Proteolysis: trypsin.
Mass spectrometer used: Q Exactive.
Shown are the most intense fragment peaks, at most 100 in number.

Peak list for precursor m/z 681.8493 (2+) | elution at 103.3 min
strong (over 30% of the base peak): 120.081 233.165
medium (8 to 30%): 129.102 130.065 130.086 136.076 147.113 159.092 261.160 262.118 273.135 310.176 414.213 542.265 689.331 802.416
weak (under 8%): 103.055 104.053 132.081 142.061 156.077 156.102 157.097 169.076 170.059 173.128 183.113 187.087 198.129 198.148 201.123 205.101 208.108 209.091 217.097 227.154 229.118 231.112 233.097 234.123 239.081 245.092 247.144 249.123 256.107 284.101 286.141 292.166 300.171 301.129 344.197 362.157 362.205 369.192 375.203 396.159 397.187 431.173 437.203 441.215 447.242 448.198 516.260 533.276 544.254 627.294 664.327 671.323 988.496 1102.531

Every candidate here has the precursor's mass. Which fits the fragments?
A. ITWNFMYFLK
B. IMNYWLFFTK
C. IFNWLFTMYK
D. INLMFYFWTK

C, sequence IFNWLFTMYK. Matched b and y ions: 1 for A, 1 for B, 10 for C and 1 for D.

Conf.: secure, 99%
What each peak is:
- 147.113: y(1)
- 310.176: y(2)
- 441.215: y(3)
- 542.265: y(4)
- 689.331: y(5)
- 802.416: y(6)
- 988.496: y(7)
- 1102.531: y(8)
- 261.160: b(2)
- 375.203: b(3)
- 129.102: y(1)-H2O
- 130.086: y(1)-NH3
- 292.166: y(2)-H2O
- 671.323: y(5)-H2O
- 544.254: b(4)-NH3
- 233.165: a(2)
- 205.101: internal-TM-CO
- 231.112: internal-FT-H2O
- 233.097: internal-TM
- 234.123: internal-FN-CO
- 249.123: internal-FT
- 262.118: internal-FN
- 273.135: internal-NW-CO
- 300.171: internal-WL
- 301.129: internal-NW
- 344.197: internal-LFT-H2O
- 362.205: internal-LFT
- 396.159: internal-TMY
- 414.213: internal-NWL
- 447.242: internal-WLF
- 448.198: internal-FNW
- 104.053: imm. M
- 120.081: imm. F
- 136.076: imm. Y
- 159.092: imm. W